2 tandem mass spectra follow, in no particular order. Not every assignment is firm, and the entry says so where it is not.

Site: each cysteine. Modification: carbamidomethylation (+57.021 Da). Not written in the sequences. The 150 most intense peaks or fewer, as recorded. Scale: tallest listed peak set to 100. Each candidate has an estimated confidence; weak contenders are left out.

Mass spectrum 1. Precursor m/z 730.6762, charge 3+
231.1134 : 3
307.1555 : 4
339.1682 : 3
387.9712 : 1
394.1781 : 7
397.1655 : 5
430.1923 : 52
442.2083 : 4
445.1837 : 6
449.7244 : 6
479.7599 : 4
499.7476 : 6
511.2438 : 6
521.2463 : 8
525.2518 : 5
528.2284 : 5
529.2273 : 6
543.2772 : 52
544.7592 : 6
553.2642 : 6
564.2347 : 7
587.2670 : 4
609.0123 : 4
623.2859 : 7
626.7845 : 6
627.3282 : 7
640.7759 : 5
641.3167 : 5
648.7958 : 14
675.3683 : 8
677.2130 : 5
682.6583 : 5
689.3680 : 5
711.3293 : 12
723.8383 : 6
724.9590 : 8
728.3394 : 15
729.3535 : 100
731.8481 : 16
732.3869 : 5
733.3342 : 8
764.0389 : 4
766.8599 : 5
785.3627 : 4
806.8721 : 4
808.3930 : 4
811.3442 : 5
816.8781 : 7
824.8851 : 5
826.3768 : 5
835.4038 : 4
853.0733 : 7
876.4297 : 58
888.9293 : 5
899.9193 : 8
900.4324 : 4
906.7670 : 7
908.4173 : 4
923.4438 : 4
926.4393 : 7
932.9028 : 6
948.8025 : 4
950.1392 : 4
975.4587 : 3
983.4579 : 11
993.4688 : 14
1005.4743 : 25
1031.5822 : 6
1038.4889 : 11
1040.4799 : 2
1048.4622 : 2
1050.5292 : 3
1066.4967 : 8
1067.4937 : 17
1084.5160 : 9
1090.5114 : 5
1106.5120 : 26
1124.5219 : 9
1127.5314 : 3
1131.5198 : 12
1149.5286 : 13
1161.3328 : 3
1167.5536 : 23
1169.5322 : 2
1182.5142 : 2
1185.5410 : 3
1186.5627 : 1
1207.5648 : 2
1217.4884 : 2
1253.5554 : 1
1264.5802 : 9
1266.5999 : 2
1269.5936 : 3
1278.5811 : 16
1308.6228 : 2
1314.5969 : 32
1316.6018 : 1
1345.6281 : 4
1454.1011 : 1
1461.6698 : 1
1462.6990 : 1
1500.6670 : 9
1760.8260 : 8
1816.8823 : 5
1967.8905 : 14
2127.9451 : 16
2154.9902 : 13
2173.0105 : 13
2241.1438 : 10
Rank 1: EGFGHLSPTGTTEFWLGN(-nh3)EK - 0.70
Labelled peaks:
430.1923 y4
543.2772 y5
876.4297 y7
1005.4743 y8
1106.5120 y9
1207.5648 y10
1264.5802 y11
1462.6990 y13
900.4324 y16^2
528.2284 b5
641.3167 b6
728.3394 b7
926.4393 b9
983.4579 b10
1084.5160 b11
1185.5410 b12
1314.5969 b13
1461.6698 b14
1760.8260 b16
544.7592 y9-H2O^2
766.8599 y14-NH3^2
993.4688 y18-H2O^2
623.2859 b6-H2O
908.4173 b9-H2O
1066.4967 b11-H2O
1167.5536 b12-H2O
648.7958 b13-H2O^2
587.2670 int PTGTTE

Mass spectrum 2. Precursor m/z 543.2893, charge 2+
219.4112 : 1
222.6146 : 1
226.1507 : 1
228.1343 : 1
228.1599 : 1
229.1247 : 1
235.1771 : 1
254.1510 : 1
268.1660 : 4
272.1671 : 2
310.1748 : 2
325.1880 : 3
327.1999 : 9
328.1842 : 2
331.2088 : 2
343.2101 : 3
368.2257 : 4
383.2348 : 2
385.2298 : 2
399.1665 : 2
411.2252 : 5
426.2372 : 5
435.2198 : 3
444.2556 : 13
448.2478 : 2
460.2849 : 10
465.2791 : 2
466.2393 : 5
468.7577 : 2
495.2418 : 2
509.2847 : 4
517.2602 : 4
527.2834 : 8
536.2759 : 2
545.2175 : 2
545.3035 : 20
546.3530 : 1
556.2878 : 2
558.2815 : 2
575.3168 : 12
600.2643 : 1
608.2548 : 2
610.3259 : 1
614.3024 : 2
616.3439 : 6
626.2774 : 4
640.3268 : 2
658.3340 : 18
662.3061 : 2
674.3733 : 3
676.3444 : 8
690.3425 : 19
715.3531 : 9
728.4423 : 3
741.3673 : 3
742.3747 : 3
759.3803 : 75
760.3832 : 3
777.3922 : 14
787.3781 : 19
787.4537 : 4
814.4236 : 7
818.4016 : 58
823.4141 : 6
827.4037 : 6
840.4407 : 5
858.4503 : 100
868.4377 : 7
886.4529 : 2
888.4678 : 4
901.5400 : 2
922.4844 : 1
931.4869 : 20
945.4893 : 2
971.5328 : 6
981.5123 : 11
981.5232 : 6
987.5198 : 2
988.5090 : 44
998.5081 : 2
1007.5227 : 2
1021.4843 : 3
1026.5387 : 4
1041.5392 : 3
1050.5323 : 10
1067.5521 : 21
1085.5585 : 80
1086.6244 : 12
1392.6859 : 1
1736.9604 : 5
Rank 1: NLVTMT(-h2o)TAPR - 0.60 or NLVT(-h2o)MTTAPR - 0.10
Positional isomers that this scan does not fully resolve.
Labelled peaks under the best match:
272.1671 y2
343.2101 y3
444.2556 y4
527.2834 y5
658.3340 y6
759.3803 y7
858.4503 y8
971.5328 y9
228.1343 b2
327.1999 b3
814.4236 b8
426.2372 y4-H2O
509.2847 y5-H2O
640.3268 y6-H2O
741.3673 y7-H2O
840.4407 y8-H2O
310.1748 b3-NH3
411.2252 b4-NH3
760.3832 y7 isotope

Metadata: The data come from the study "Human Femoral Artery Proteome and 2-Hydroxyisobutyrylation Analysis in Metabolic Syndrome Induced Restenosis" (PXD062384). Origin (species): Homo sapiens. Tissue ground in liquid nitrogen, lysed in Triton X-100 buffer with protease inhibitors, acetone precipitated, trypsin digested, reduced and alkylated, desalted on Strata X SPE; Khib peptide enrichment for the modification analysis; timsTOF Pro LC-MS/MS. Peptides were generated by digestion with trypsin. MS/MS acquired on timsTOF Pro. Multiply charged fragments may be listed at their singly charged m/z, since the data were charge-deconvoluted.